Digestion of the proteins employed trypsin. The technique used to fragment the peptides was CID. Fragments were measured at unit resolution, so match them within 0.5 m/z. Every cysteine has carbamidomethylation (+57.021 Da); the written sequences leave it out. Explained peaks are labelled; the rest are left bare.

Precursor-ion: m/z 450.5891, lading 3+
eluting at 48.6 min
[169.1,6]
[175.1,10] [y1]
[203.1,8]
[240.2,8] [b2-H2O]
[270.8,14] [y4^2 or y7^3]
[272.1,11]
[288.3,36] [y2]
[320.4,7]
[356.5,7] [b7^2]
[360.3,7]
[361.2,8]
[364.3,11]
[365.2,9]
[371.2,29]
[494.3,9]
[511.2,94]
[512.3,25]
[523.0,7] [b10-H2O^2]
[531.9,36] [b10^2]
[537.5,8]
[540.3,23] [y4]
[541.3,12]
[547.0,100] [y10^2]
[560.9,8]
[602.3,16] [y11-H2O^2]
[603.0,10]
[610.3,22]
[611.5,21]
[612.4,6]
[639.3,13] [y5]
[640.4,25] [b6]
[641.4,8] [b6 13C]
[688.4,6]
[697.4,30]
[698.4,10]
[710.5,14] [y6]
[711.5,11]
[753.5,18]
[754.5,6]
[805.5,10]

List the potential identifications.
KEPSVVAVHDLR
Conf.: almost certain